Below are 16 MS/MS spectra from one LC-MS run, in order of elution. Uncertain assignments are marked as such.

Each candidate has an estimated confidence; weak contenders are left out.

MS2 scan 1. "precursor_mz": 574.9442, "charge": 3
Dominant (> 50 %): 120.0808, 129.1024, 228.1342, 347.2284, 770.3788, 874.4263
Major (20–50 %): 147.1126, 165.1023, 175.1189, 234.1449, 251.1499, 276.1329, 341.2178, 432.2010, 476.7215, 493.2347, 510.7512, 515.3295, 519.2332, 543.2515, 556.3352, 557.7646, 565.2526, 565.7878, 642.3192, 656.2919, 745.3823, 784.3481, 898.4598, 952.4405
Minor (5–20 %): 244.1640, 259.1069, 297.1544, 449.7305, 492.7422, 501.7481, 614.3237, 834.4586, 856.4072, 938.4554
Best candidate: RPSDSVQPAQHSPC[Carbamidomethyl]R with an M+1 precursor
Confidence: 99%
Formula: C69H112N26O24S; Organism: Mus musculus
Assigned peaks:
175.1189	y1
297.1544	internal QPA
432.2010	y3
476.7215	y8 2+
519.2332	y4
543.2515	b5
614.3237	a6
642.3192	b6
656.2919	y5
770.3788	b7
784.3481	y6
952.4405	y8

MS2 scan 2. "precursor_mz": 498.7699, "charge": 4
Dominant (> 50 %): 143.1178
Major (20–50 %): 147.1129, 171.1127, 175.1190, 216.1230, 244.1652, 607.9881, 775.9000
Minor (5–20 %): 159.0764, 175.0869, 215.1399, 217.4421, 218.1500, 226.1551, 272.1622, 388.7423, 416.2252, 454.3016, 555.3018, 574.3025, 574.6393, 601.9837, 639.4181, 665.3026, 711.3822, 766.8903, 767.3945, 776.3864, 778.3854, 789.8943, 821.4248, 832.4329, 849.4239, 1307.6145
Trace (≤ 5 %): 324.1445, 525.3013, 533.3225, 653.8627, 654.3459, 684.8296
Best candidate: GITGIEDKEAW[Oxidation]HGKPLPK
Confidence: 70%
Assigned peaks:
143.1178	a2
147.1129	y1
159.0764	internal TG
171.1127	b2
215.1399	internal IT
226.1551	y2-H2O
244.1652	y2
272.1622	b3
388.7423	y7 2+
454.3016	y4
525.3013	y9 2+
555.3018	y14 3+
574.3025	y15 3+
574.6393	y15 3+ isotope
607.9881	y16 3+
639.4181	y6
653.8627	y11 2+
711.3822	y12 2+
766.8903	y13-H2O 2+
767.3945	y13-NH3 2+
775.9000	y13 2+

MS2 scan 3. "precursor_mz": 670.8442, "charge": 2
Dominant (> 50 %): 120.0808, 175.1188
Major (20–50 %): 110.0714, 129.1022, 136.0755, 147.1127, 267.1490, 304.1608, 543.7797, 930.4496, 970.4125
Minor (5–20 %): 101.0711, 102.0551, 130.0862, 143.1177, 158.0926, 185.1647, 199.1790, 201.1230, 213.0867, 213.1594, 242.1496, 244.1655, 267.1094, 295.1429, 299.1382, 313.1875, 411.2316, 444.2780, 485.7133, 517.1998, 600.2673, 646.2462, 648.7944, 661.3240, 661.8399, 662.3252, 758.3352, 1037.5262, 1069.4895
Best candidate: [Delta:H(2)C(2)]-IDRPEAISEER
Confidence: 30%
Assigned peaks:
102.0551	imm. E
158.0926	y1-NH3
175.1188	y1
304.1608	y2
411.2316	b3
543.7797	y9 2+
661.8399	precursor-H2O 2+
662.3252	precursor-NH3 2+
930.4496	y8
1037.5262	b9

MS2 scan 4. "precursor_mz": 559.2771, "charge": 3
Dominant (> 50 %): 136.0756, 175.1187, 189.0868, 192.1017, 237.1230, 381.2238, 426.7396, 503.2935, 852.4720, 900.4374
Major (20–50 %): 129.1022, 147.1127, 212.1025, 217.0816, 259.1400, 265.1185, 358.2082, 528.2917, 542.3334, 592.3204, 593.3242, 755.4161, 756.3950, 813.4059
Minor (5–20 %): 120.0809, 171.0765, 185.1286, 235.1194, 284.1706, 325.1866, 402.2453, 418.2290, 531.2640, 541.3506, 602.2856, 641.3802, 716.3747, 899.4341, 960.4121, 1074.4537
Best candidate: [Delta:H(2)C(2)]-RFNSANEDNVTQVR
Confidence: 25%
Assigned peaks:
120.0809	imm. F
175.1187	y1
402.2453	y3
503.2935	y4
531.2640	b4
960.4121	b8
1074.4537	b9

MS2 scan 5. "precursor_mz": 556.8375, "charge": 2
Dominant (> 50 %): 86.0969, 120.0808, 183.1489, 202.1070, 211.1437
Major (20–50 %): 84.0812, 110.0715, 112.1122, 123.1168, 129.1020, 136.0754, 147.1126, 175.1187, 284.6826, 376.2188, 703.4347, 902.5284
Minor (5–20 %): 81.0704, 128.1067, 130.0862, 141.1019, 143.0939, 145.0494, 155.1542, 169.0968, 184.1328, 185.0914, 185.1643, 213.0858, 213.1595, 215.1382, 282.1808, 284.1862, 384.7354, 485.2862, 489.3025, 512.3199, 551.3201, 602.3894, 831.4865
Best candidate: [Delta:H(2)C(2)]-IAAQTLLGTAK
Confidence: 80%
Assigned peaks:
84.0812	imm. K-NH3
86.0969	imm. L/I
112.1122	a1
129.1020	y1-H2O
130.0862	y1-NH3
147.1126	y1
183.1489	a2
211.1437	b2
215.1382	internal TL
282.1808	b3
376.2188	y4
489.3025	y5
602.3894	y6
703.4347	y7
831.4865	y8
902.5284	y9

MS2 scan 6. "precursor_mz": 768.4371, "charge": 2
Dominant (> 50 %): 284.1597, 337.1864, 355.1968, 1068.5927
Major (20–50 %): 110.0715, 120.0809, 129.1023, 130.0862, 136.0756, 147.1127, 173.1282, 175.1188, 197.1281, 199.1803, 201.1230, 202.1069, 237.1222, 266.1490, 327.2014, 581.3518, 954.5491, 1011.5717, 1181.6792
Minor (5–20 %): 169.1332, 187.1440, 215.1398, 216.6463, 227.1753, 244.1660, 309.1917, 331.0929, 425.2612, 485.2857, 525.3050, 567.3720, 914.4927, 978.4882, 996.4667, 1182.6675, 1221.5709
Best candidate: [Delta:H(2)C(2)]-LGSALGGPYLGVHLR
Confidence: 85%
Organism: Mus musculus
Assigned peaks:
110.0715	imm. H
136.0756	imm. Y
169.1332	a2
175.1188	y1
197.1281	b2
266.1490	b3-H2O
284.1597	b3
327.2014	a4
337.1864	b4-H2O
355.1968	b4
425.2612	y3
525.3050	b6
581.3518	y5
954.5491	y8
1011.5717	y9
1068.5927	y10
1181.6792	y11

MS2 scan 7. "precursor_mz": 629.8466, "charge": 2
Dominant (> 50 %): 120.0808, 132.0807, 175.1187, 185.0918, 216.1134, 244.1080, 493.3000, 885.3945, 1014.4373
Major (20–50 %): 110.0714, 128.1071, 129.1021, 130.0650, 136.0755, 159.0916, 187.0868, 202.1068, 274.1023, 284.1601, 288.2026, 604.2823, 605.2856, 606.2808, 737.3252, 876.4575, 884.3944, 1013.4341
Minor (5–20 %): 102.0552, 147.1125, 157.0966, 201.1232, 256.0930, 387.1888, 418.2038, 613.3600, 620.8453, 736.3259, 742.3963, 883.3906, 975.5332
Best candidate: [Acetyl]-AAVVC[Carbamidomethyl]VTLLDR
Confidence: 35%
Assigned peaks:
157.0966	a2
175.1187	y1
185.0918	b2
284.1601	b3
876.4575	y7
975.5332	y8

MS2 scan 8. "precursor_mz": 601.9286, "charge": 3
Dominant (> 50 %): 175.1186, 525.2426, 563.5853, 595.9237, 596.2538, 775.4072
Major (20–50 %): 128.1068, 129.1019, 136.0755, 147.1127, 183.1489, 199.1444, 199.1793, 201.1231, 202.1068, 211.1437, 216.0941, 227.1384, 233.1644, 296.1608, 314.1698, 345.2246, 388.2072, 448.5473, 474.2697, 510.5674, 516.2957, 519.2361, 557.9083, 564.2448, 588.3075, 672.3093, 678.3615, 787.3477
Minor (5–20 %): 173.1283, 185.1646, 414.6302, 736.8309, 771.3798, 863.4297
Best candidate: DDTESLEIFQNEVAR with a calcium ion in place of two protons (+37.947 Da) (unlocalised)
Confidence: 90%
Organism: Mus musculus
Assigned peaks:
175.1186	y1
345.2246	y3
474.2697	y4
525.2426	y13 3+
563.5853	y14 3+
588.3075	y5
595.9237	precursor-H2O 3+
596.2538	precursor-NH3 3+
672.3093	y11 2+
736.8309	y12 2+
787.3477	y13 2+
863.4297	y7

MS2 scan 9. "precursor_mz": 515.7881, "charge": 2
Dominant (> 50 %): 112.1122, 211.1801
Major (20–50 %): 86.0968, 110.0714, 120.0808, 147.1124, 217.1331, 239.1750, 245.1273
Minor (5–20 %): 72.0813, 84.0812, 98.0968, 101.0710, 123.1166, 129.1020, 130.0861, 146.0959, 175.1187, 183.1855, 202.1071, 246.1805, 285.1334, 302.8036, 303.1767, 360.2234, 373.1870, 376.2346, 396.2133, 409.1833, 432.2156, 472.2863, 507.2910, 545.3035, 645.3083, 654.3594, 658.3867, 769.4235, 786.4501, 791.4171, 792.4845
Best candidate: [Delta:H(2)C(2)]-FAQLIEQR
Confidence: 85%
Organism: Mus musculus
Assigned peaks:
86.0968	imm. L/I
101.0710	imm. Q
120.0808	imm. F
146.0959	a1
175.1187	y1
217.1331	a2
245.1273	b2
303.1767	y2
373.1870	b3
432.2156	y3
545.3035	y4
658.3867	y5
769.4235	y6-NH3
786.4501	y6

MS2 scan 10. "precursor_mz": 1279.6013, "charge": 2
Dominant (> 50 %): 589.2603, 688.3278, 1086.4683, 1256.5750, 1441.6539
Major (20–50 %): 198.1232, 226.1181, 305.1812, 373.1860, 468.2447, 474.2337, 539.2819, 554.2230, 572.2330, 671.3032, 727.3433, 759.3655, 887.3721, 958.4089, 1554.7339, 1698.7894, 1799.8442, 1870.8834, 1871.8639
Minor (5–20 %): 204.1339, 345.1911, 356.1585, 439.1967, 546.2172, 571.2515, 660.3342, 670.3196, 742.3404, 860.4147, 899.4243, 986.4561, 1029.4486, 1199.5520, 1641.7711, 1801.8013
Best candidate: [Delta:H(2)C(2)]-QAFTDVATGSLGQGLGAAC[Carbamidomethyl]GMAYTGK
Confidence: 90%
Organism: Mus musculus
Assigned peaks:
198.1232	a2
204.1339	y2
226.1181	b2
305.1812	y3
345.1911	a3
356.1585	b3-NH3
373.1860	b3
468.2447	y4
474.2337	b4
539.2819	y5
571.2515	b5-H2O
572.2330	b5-NH3
589.2603	b5
660.3342	a6
670.3196	y6
671.3032	b6-NH3
688.3278	b6
727.3433	y7
742.3404	b7-NH3
759.3655	b7
860.4147	b8
887.3721	y8
899.4243	b9-H2O
958.4089	y9
986.4561	b10-H2O
1029.4486	y10
1086.4683	y11
1199.5520	y12
1256.5750	y13
1441.6539	y15
1554.7339	y16
1641.7711	y17
1698.7894	y18
1799.8442	y19
1870.8834	y20
1871.8639	b20-NH3

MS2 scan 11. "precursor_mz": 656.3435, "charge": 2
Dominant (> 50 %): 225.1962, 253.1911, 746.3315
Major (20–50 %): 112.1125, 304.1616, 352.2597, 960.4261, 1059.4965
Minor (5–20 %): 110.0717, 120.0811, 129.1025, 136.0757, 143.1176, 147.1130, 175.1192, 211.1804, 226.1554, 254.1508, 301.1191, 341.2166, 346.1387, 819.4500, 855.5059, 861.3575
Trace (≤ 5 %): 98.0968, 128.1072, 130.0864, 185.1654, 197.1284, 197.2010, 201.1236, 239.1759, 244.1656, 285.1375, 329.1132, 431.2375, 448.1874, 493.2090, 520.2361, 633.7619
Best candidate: [Delta:H(2)C(2)]-LLVVDPETDER
Confidence: 85%
Assigned peaks:
112.1125	a1
175.1192	y1
225.1962	a2
253.1911	b2
304.1616	y2
352.2597	b3
520.2361	y4
746.3315	y6
861.3575	y7
960.4261	y8
1059.4965	y9

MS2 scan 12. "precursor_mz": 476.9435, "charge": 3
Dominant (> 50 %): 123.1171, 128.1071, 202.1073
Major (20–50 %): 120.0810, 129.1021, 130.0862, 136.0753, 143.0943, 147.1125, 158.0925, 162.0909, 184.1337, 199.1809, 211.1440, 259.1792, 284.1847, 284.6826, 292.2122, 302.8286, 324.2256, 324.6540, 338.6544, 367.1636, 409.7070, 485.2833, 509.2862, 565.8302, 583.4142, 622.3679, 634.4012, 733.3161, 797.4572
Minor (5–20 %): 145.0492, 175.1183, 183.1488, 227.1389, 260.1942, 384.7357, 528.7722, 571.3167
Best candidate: NALLPEGIPLLLK with a calcium ion in place of two protons (+37.947 Da) (unlocalised)
Confidence: 90%
Organism: Mus musculus
Assigned peaks:
129.1021	y1-H2O
130.0862	y1-NH3
147.1125	y1
158.0925	a2
260.1942	y2
292.2122	y5 2+
324.2256	internal LLP
509.2862	y9 2+
565.8302	y10 2+
583.4142	y5
622.3679	y11 2+
733.3161	b7

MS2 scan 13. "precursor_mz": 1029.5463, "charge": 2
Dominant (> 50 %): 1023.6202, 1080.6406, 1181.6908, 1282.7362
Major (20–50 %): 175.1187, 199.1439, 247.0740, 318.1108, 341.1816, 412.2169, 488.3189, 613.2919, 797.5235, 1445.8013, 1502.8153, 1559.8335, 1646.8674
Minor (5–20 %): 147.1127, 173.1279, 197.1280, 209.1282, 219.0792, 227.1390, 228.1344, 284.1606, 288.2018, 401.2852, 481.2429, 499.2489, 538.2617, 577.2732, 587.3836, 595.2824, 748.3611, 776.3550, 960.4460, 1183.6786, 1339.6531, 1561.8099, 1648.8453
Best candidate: [Acetyl]-ALGGASGGYTTGPEPLVSLLR
Confidence: 85%
Formula: C91H148N24O30; Organism: Mus musculus
Assigned peaks:
175.1187	y1
199.1439	a2
209.1282	b2-H2O
227.1390	b2
228.1344	internal LGG
284.1606	b3
288.2018	y2
341.1816	b4
401.2852	y3
412.2169	b5
481.2429	b6-H2O
488.3189	y4
499.2489	b6
538.2617	b7-H2O
587.3836	y5
595.2824	b8-H2O
613.2919	b8
748.3611	a9
776.3550	b9
797.5235	y7
960.4460	b11-H2O
1023.6202	y9
1080.6406	y10
1181.6908	y11
1282.7362	y12
1445.8013	y13
1502.8153	y14
1559.8335	y15
1646.8674	y16

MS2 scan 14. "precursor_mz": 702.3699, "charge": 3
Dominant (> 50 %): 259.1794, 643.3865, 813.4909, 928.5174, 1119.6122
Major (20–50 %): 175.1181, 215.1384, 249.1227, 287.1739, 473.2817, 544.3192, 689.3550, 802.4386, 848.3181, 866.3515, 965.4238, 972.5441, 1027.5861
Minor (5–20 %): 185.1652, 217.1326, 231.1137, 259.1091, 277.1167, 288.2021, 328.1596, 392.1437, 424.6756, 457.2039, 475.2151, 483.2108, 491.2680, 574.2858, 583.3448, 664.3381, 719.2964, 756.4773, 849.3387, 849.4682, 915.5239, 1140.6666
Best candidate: [Acetyl]-SFDPFTEVIVDGIVANALR
Confidence: 85%
Formula: C96H149N23O30; Organism: Mus musculus
Assigned peaks:
175.1181	y1
249.1227	a2
259.1091	b2-H2O
277.1167	b2
288.2021	y2
392.1437	b3
473.2817	y4
475.2151	internal PFTE
544.3192	y5
574.2858	internal PFTEV
643.3865	y6
719.2964	b6-H2O
756.4773	y7
813.4909	y8
866.3515	b7
928.5174	y9
965.4238	b8
1027.5861	y10
1140.6666	y11

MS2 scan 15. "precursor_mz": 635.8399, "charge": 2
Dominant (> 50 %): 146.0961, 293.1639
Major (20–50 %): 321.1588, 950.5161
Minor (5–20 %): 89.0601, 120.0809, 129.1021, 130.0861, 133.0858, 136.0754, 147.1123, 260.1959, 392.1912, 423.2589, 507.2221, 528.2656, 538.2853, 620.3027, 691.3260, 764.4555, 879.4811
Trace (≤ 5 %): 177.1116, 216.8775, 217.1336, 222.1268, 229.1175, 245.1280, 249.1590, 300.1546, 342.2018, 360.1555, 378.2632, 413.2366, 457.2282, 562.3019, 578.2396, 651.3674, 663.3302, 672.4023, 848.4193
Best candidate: [Delta:H(2)C(2)]-FFADLLDYIK
Confidence: 80%
Assigned peaks:
120.0809	imm. F
129.1021	y1-H2O
130.0861	y1-NH3
136.0754	imm. Y
146.0961	a1
147.1123	y1
229.1175	internal DL
260.1959	y2
293.1639	a2
300.1546	internal ADL
321.1588	b2
342.2018	internal DLL
392.1912	b3
413.2366	internal ADLL
423.2589	y3
457.2282	internal DLLD
507.2221	b4
538.2853	y4
620.3027	b5
651.3674	y5
764.4555	y6
848.4193	b7
879.4811	y7
950.5161	y8

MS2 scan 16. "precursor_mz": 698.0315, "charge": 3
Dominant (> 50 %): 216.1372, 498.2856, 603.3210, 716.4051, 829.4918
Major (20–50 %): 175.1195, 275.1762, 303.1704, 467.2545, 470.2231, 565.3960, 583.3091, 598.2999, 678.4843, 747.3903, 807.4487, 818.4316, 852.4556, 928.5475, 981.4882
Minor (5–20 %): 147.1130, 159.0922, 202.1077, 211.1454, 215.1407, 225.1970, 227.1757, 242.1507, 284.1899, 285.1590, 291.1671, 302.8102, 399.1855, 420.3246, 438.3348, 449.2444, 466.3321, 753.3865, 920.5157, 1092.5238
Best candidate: [Acetyl]-IQDALSTVLQYAEDVLSGK
Confidence: 35%
Assigned peaks:
147.1130	y1
291.1671	y3
399.1855	b3
470.2231	b4
583.3091	b5
747.3903	y7
753.3865	b7-H2O
818.4316	y8
852.4556	b8-H2O
981.4882	y9
1092.5238	y10-NH3

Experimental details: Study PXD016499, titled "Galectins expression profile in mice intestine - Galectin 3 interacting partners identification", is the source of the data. Material from Mus musculus was analysed. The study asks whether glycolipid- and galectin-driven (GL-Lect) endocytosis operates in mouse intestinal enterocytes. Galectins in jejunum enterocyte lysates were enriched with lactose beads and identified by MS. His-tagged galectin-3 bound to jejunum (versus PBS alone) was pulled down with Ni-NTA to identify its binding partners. The sample: strain: C57BL/6; material: jejunum enterocytes. Cleavage enzyme: trypsin. The peptide ions were fragmented by HCD.